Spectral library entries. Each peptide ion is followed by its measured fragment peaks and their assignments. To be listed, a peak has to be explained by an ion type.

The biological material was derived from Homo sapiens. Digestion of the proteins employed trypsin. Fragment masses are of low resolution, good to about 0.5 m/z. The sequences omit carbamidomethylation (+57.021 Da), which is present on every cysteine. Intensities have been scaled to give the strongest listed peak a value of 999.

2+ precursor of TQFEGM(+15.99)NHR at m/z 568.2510
    212.00; 33 b2-H2O
    213.10; 34 b2-NH3
    230.00; 162 b2
    312.13; 20 y2
    377.13; 113 b3
    426.28; 55 y3
    453.86; 333 y7++
    558.97; 999 prec-H2O++
    630.29; 269 y5
    631.25; 99 y5 M+1
    759.34; 236 y6
    760.29; 112 y6 M+1
    824.34; 21 b7
    906.35; 462 y7
    907.31; 273 y7 M+1
Reliability: 0.99

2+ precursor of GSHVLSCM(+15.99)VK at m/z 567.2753
    246.17; 76 y2
    264.10; 80 b3-H2O
    282.16; 195 b3
    363.28; 59 b4-H2O
    381.33; 209 b4
    494.20; 267 b5
    495.23; 754 y8++
    558.16; 333 prec-H2O++
    640.35; 494 y5
    641.27; 192 y5 M+1
    753.25; 999 y6
    754.23; 321 y6 M+1
    852.39; 263 y7
    853.50; 163 y7 M+1
    888.51; 40 b8
Reliability: 0.99

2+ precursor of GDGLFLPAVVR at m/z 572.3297
    256.12; 22 y2-H2O
    315.17; 132 a4
    325.16; 43 b4-H2O
    343.13; 137 b4
    444.33; 59 y4
    462.25; 30 a5
    472.18; 103 b5-H2O
    486.43; 28 y9++
    490.25; 335 b5
    541.38; 908 y5
    563.33; 328 prec-H2O++
    603.24; 411 b6
    654.57; 530 y6
    655.65; 48 y6 M+1
    801.58; 999 y7
    802.49; 70 y7 M+1
    969.65; 21 b10
    970.58; 13 b10 M+1
Reliability: 0.99

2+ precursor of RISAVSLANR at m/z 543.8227
    175.04; 76 y1
    473.39; 58 y4
    534.76; 999 prec-H2O++
    614.46; 120 b6
    615.56; 44 b6 M+1
    659.52; 74 y6
    699.64; 63 a7
    727.66; 202 b7
    728.48; 88 b7 M+1
    781.71; 55 b8-NH3
    798.66; 258 b8
    817.44; 209 y8
    818.53; 56 y8 M+1
    895.54; 113 b9-NH3
    896.47; 53 b9-NH3 M+1
    930.67; 228 y9
    931.51; 121 y9 M+1
Reliability: 0.99